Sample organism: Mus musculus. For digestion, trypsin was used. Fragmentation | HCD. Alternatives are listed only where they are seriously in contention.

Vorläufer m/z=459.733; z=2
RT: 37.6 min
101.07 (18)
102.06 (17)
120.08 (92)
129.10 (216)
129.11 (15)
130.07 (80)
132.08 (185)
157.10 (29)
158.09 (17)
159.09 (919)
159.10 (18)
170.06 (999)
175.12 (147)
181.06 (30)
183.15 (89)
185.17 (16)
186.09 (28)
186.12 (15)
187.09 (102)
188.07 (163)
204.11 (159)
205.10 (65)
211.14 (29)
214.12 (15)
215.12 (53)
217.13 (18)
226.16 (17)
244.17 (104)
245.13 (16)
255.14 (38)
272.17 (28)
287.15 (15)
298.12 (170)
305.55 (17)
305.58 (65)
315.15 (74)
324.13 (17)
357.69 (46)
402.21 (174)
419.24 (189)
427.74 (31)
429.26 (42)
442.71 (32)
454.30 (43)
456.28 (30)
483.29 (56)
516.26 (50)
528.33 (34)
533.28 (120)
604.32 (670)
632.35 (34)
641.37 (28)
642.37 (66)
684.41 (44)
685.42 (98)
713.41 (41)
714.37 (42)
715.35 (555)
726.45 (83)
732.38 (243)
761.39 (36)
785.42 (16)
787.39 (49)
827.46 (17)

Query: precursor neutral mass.
917.451 Da, found by subtracting 1.00728 from the m/z and multiplying the difference by 2.

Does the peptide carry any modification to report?
No modification to report.

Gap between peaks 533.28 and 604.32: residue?
The gap comes to 71.04. The residue that fits is alanine (A), residue mass 71.04.

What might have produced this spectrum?
WQANPFR [99%]

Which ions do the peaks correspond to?
101.07 -> Imm-Q, 120.08 -> Imm-F, 158.09 -> y1-NH3, 159.09 -> Imm-W, 175.12 -> y1, 186.09 -> AN internal, 217.13 -> PF-CO internal, 245.13 -> PF internal, 287.15 -> a2, 298.12 -> b2-NH3, 315.15 -> b2, 402.21 -> y3-NH3, 419.24 -> y3, 516.26 -> y4-NH3, 533.28 -> y4, 604.32 -> y5, 715.35 -> y6-NH3, 732.38 -> y6

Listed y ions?
y1, y3, y4, y5 and y6.

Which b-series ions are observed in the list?
b2.

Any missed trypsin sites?
Missed cleavages: none.

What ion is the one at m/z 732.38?
The annotation at m/z 732.38 is y6, which stands for the last 6 residues (QANPFR), charge 1+.